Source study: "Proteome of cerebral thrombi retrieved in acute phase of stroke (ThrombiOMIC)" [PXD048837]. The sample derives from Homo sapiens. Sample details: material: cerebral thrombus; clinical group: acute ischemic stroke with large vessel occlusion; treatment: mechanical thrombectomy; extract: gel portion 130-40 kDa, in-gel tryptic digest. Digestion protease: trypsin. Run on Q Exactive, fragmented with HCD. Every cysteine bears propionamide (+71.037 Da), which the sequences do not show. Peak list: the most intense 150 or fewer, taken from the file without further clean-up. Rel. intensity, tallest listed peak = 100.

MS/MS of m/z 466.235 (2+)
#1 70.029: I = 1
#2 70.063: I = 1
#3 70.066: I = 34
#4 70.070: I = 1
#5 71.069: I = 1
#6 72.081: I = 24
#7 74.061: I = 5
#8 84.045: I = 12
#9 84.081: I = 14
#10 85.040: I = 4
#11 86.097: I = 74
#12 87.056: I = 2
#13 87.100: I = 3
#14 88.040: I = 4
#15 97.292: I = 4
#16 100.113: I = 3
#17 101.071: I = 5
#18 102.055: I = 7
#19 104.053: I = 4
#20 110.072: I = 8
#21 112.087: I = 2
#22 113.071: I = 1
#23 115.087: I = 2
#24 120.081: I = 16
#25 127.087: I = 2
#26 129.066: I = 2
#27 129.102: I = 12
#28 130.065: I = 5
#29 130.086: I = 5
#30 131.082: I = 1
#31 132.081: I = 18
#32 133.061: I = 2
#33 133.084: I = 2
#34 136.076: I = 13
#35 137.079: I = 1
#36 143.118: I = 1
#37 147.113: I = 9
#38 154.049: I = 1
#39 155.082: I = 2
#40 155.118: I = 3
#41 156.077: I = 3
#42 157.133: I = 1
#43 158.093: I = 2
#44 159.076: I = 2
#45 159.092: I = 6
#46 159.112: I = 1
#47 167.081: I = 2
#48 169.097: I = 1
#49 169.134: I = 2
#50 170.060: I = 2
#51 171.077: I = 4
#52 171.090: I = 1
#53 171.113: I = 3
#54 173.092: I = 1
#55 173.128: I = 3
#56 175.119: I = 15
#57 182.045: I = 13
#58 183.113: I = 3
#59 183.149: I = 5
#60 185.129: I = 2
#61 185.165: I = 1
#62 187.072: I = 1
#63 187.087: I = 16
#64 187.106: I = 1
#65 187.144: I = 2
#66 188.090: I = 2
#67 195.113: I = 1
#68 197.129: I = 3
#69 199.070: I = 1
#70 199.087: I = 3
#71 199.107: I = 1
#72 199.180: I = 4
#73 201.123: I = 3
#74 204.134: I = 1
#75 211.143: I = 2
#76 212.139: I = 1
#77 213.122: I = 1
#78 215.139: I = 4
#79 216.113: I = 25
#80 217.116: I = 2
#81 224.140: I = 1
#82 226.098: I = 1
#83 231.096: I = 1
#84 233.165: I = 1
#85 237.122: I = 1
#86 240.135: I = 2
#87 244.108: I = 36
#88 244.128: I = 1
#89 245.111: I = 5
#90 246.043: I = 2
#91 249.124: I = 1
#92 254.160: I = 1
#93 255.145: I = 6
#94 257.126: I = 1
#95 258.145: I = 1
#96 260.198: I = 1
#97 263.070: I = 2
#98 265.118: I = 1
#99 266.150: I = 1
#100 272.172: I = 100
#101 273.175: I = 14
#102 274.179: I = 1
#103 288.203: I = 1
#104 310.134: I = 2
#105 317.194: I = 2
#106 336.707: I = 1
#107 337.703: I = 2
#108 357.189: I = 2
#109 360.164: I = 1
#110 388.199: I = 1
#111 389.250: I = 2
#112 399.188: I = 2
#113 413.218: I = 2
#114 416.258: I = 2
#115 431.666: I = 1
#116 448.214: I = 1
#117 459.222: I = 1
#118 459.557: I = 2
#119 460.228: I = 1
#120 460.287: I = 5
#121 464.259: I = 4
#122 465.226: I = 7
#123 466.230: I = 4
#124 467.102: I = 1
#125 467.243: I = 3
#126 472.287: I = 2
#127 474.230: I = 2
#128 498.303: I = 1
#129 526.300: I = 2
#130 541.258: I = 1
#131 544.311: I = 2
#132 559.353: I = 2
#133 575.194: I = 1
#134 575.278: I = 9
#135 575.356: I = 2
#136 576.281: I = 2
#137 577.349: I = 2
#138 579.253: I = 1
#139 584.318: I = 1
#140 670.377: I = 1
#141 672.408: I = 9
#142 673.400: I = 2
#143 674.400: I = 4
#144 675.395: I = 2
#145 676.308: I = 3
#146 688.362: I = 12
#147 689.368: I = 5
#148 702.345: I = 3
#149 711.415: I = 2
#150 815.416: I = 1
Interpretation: GWLTSDPR
Conf.: 95%
Modified residues: none | Formula: C41H62N12O13 | Explained intensity: 50% | Backbone bonds with an ion: 5 of 7 | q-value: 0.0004 | From protein: Fibrinogen beta chain (FGB, P02675) | Taxon: Homo sapiens | Observed mass: 930.455 Da | Order taken from the database: G1-W2, S5-D6
Fragment matches: 175.119 (y1); 272.172 (y2); 474.230 (y4); 575.278 (y5); 688.362 (y6); 244.108 (b2); 357.189 (b3); 158.093 (y1-NH3); 254.160 (y2-H2O); 255.145 (y2-NH3); 226.098 (b2-H2O); 216.113 (a2); 187.144 (internal LT-CO); 197.129 (internal LT-H2O); 215.139 (internal LT); 70.066 (Imm-P); 74.061 (Imm-T); 86.097 (Imm-L/I); 88.040 (Imm-D); 112.087 (Imm-R-NH3); 159.092 (Imm-W); 71.069 (Imm-P iso1); 87.100 (Imm-L/I iso1); 217.116 (a2 iso1); 245.111 (b2 iso1); 273.175 (y2 iso1); 274.179 (y2 iso2); 576.281 (y5 iso1); 689.368 (y6 iso1)